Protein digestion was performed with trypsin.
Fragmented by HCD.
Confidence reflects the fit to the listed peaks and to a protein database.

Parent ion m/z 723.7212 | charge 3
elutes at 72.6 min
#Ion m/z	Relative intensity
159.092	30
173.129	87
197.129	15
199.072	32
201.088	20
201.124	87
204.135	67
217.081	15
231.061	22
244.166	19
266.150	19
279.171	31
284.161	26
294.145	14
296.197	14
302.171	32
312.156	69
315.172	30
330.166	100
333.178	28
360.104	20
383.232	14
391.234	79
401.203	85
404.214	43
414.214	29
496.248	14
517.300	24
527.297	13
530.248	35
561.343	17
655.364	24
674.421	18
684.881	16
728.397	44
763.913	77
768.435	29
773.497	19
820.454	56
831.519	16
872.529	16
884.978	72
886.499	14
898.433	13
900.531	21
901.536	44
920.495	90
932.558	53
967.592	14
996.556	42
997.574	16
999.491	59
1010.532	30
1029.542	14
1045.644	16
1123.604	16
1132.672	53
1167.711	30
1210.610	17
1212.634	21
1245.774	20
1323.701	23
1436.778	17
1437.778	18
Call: (+42.01)-SSLAEIASRPENLELLAEGK
Chance of being right: 0.99
Mods: acetylation on the N-terminus
Molecular formula: C93H157N25O34
Calculated mass: 2168.1325 Da
Mass error: +4.3 ppm
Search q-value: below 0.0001
Order not fixed by the main ion series: S1-S2, R9-L15, G19-K20
Matched peaks: 173.129 (internal SL-CO) | 199.072 (b2-H2O+) | 201.088 (internal AE) | 201.124 (internal SL) | 204.135 (y2+) | 217.081 (b2+) | 302.171 (a3+) | 312.156 (b3-H2O+) | 330.166 (b3+) | 333.178 (y3+) | 401.203 (b4+) | 404.214 (y4+) | 517.300 (y5+) | 530.248 (b5+) | 684.881 (y12++) | 728.397 (y13++) | 763.913 (y14++) | 820.454 (y15++) | 884.978 (y16++) | 920.495 (y17++) | 1437.778 (y13-H2O+)
Likely interfering peptide: YIHLQLIDIQYSASHIPQSEQWPK, 4+, precursor 724.38. Ions: 244.166 (y2+) | 414.214 (b3+) | 527.297 (b4+) | 996.556 (b8+) | 999.491 (y8+)